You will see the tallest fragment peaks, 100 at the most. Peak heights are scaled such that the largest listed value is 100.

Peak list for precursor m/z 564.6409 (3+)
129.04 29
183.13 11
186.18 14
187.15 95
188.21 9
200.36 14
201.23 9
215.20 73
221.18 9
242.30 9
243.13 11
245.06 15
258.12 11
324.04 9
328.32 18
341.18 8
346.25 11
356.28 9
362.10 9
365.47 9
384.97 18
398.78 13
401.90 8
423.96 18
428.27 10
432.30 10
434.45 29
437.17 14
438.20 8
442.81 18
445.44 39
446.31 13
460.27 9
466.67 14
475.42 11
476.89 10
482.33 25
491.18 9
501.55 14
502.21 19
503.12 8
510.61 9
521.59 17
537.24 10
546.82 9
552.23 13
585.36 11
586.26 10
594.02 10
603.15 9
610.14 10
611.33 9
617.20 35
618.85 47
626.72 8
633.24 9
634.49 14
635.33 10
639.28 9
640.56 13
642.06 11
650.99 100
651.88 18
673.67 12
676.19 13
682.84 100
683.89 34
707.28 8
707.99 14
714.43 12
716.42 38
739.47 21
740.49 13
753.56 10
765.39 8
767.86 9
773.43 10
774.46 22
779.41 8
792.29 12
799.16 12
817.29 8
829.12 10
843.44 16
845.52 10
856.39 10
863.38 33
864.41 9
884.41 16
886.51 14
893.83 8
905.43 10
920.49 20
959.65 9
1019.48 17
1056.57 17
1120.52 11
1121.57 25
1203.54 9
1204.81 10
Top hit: TLLPM[Oxidation]TGVM[Oxidation]VGDIGKK
Probability: 99%
Theoretical neutral mass: 1690.8998 Da | Precursor mass error: +0.7 ppm | Bond coverage: 10 of 15 | Measured neutral mass: 1690.901 Da
What each peak is:
| m/z | ion |
|---|---|
| 187.15 | a2 |
| 215.20 | b2 |
| 328.32 | b3 |
| 432.30 | y8++ |
| 445.44 | y4 |
| 446.31 | y4 iso1 |
| 510.61 | y10++ |
| 617.20 | y6 |
| 634.49 | y12++ |
| 682.84 | y13++ |
| 716.42 | y7 |
| 739.47 | y14++ |
| 773.43 | b15++ |
| 863.38 | y8 |
| 864.41 | y8 iso1 |
| 1019.48 | y10 |
| 1120.52 | y11 |

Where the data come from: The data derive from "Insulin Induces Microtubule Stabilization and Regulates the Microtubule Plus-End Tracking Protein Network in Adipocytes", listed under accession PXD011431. Species in the dataset: Rattus norvegicus and Mus musculus. The fragment scans are low resolution (about ±0.5 m/z).